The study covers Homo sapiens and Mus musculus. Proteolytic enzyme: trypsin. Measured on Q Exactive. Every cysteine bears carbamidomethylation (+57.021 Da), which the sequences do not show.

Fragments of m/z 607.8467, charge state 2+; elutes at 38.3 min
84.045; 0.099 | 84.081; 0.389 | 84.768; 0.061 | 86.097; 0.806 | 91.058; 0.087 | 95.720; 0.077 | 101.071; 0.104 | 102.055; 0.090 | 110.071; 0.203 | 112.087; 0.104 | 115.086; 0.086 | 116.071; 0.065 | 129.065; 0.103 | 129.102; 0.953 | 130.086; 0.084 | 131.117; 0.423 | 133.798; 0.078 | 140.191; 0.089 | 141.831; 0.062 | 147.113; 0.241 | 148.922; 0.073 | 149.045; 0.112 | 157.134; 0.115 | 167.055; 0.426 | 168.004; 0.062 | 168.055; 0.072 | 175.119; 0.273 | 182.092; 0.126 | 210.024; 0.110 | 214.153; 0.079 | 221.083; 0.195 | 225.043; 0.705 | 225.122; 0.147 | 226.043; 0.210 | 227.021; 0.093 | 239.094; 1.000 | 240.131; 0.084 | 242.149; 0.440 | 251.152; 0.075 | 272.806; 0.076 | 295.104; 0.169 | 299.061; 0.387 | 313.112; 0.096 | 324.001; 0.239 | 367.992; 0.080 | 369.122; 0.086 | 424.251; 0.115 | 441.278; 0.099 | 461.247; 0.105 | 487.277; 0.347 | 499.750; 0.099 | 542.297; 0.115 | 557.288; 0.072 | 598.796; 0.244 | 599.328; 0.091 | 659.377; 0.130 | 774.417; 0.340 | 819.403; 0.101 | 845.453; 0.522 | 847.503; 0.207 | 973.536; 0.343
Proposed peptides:
* LQKADVVAQSR - 99%
Mods: none
Chemical formula: C51H91N17O17
Mass error: +0.8 ppm
Bond coverage: 6 of 10
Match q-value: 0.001
Neutral mass: 1213.679 Da
Peak identities:
84.045; 0.099 immonium Q-NH3 | 84.081; 0.389 immonium K-NH3 | 84.768; 0.061 ? | 86.097; 0.806 immonium L/I | 91.058; 0.087 ? | 95.720; 0.077 ? | 101.071; 0.104 immonium Q | 102.055; 0.090 ? | 110.071; 0.203 ? | 112.087; 0.104 immonium R-NH3 | 115.086; 0.086 ? | 116.071; 0.065 ? | 129.065; 0.103 ? | 129.102; 0.953 ? | 130.086; 0.084 ? | 131.117; 0.423 ? | 133.798; 0.078 ? | 140.191; 0.089 ? | 141.831; 0.062 ? | 147.113; 0.241 ? | 148.922; 0.073 ? | 149.045; 0.112 ? | 157.134; 0.115 ? | 167.055; 0.426 ? | 168.004; 0.062 ? | 168.055; 0.072 ? | 175.119; 0.273 y1 | 182.092; 0.126 ? | 210.024; 0.110 ? | 214.153; 0.079 a2 | 221.083; 0.195 ? | 225.043; 0.705 ? | 225.122; 0.147 b2-NH3 | 226.043; 0.210 ? | 227.021; 0.093 ? | 239.094; 1.000 ? | 240.131; 0.084 ? | 242.149; 0.440 b2 | 251.152; 0.075 ? | 272.806; 0.076 ? | 295.104; 0.169 ? | 299.061; 0.387 ? | 313.112; 0.096 ? | 324.001; 0.239 ? | 367.992; 0.080 ? | 369.122; 0.086 ? | 424.251; 0.115 b4-NH3 | 441.278; 0.099 b4 | 461.247; 0.105 y4 | 487.277; 0.347 y9^2 | 499.750; 0.099 ? | 542.297; 0.115 y5-H2O | 557.288; 0.072 ? | 598.796; 0.244 ? | 599.328; 0.091 p-NH3^2 | 659.377; 0.130 y6 | 774.417; 0.340 y7 | 819.403; 0.101 ? | 845.453; 0.522 y8 | 847.503; 0.207 ? | 973.536; 0.343 y9